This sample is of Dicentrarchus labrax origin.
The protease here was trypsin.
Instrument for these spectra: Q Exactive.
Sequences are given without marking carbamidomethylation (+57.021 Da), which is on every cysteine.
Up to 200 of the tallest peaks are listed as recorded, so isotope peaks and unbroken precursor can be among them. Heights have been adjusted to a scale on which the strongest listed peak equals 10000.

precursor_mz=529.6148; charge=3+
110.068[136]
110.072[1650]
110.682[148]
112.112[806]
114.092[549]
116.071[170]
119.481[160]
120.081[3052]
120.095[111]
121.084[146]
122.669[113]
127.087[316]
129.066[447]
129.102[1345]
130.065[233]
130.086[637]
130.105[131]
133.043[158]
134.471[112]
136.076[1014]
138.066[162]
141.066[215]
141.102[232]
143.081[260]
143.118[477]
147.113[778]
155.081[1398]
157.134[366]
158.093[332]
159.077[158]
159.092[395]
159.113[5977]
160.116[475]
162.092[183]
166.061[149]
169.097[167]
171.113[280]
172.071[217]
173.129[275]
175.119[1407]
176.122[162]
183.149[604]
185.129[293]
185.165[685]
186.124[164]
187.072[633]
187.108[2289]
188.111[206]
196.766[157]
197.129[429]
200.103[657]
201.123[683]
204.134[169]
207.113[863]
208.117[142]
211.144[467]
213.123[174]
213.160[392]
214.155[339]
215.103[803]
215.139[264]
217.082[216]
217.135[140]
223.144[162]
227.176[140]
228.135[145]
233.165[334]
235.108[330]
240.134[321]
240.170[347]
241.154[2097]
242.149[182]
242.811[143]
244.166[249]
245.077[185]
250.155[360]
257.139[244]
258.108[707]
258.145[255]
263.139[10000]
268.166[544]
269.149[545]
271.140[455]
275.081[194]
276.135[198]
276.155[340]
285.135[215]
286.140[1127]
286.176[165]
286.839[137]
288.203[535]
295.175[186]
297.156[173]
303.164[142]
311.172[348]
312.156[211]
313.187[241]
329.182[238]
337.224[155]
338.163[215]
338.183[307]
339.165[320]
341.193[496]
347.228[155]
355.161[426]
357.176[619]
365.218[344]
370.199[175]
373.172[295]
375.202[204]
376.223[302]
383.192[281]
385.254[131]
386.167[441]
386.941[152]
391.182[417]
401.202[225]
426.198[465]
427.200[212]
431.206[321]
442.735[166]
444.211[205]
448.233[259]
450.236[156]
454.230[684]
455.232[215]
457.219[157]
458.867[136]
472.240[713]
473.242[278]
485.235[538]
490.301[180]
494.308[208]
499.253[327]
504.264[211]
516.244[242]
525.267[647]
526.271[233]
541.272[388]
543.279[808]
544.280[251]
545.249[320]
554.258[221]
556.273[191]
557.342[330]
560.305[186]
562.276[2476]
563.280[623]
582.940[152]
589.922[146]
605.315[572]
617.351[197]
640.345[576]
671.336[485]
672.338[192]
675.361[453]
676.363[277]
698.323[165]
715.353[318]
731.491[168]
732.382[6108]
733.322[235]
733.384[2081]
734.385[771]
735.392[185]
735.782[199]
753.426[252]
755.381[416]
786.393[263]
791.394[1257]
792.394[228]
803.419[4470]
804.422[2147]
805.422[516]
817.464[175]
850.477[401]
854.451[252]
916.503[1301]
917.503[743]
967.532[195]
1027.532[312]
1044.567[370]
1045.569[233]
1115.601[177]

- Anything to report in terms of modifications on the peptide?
  No modifications to list.

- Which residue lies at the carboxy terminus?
  R = arginine.

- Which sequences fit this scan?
  1. SVVDAAQIAGLNCLR [near certain]

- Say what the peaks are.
  m/z 133.043: imm C(cam)
m/z 158.093: y1-NH3
m/z 159.113: a2
m/z 160.116: a2 isotope
m/z 169.097: b2-H2O
m/z 175.119: y1
m/z 176.122: y1 isotope
m/z 187.108: b2
m/z 188.111: b2 isotope
m/z 242.149: int(IAG)
m/z 258.108: int(DAA)
m/z 268.166: b3-H2O
m/z 271.140: int(AAQ)
m/z 286.140: int(VDA)
m/z 286.176: b3
m/z 288.203: y2
m/z 313.187: int(AQI)
m/z 338.183: y5++
m/z 357.176: int(VDAA)
m/z 383.192: b4-H2O
m/z 386.167: int(DAAQ)
m/z 401.202: b4
m/z 431.206: y3-NH3
m/z 448.233: y3
m/z 454.230: b5-H2O
m/z 455.232: b5-H2O isotope
m/z 472.240: b5
m/z 473.242: b5 isotope
m/z 525.267: b6-H2O
m/z 526.271: b6-H2O isotope
m/z 543.279: b6
m/z 544.280: b6 isotope
m/z 545.249: y4-NH3
m/z 562.276: y4
m/z 563.280: y4 isotope
m/z 671.336: b7
m/z 672.338: b7 isotope
m/z 675.361: y5
m/z 676.363: y5 isotope
m/z 715.353: y6-NH3
m/z 732.382: y6
m/z 733.384: y6 isotope
m/z 734.385: y6 2nd isotope
m/z 735.392: y6 3rd isotope
m/z 786.393: y7-NH3
m/z 803.419: y7
m/z 804.422: y7 isotope
m/z 805.422: y7 2nd isotope
m/z 916.503: y8
m/z 917.503: y8 isotope
m/z 1027.532: y9-NH3
m/z 1044.567: y9
m/z 1045.569: y9 isotope
m/z 1115.601: y10

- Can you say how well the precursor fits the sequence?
  Theory gives m/z 529.6155; the error is then -1.3 ppm.

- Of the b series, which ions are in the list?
  b2, b3, b4, b5, b6 and b7.

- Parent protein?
  Heat shock protein 4b (hspa4b, A0A8C4DUU6), residues 155 to 169.

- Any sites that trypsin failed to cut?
  None present.